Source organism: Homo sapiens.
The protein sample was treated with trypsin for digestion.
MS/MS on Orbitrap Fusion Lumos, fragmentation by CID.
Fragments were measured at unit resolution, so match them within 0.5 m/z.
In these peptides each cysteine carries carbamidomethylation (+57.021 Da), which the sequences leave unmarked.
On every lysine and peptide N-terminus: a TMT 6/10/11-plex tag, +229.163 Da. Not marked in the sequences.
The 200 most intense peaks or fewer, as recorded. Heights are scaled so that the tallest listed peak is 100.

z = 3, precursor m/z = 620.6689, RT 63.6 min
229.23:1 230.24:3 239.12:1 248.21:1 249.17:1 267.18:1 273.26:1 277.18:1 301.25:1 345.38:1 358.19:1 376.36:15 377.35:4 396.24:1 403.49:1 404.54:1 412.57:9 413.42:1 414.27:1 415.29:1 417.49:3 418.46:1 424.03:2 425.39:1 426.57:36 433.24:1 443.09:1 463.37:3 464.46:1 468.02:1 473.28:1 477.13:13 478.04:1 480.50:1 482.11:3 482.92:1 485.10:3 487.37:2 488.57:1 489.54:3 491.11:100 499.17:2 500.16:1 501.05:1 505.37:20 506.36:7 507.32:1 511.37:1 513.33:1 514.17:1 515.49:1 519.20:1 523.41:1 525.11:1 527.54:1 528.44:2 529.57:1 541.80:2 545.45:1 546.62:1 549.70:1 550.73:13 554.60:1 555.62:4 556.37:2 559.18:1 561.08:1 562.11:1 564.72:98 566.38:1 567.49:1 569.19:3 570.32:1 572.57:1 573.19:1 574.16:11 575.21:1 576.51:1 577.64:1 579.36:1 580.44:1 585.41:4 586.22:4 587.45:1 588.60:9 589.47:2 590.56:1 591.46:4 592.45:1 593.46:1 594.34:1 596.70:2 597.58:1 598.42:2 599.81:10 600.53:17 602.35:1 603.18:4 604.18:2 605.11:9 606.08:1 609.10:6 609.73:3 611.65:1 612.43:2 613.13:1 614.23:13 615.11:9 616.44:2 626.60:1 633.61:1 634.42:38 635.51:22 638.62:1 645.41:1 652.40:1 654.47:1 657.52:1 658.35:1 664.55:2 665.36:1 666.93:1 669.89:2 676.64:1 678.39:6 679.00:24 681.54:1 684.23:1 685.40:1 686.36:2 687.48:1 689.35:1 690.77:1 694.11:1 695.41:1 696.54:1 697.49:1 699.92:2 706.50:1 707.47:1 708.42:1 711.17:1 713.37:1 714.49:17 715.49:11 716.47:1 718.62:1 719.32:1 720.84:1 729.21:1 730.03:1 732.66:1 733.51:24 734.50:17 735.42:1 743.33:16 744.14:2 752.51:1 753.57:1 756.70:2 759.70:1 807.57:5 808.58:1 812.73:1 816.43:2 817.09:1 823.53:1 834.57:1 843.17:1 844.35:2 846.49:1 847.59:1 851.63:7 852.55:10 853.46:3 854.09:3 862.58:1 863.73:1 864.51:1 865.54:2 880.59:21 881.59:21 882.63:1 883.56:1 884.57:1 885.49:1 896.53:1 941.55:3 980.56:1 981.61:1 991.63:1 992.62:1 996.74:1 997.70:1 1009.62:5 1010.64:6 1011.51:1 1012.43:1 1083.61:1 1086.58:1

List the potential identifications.
* ANLGEHEFVEEK | 0.99

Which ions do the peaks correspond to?
- y1, 376.36
- y1 isotope, 377.35
- b6++, 426.57
- y2-H2O, 487.37
- b7++, 491.11
- y2, 505.37
- y2 isotope, 506.36
- b8++, 564.72
- y7++, 574.16
- b4, 585.41
- b9-H2O++, 605.11
- b9++, 614.23
- y3, 634.42
- b10++, 678.39
- b5, 714.49
- y4, 733.51
- b11++, 743.33
- b6, 851.63
- y5, 880.59
- y6, 1009.62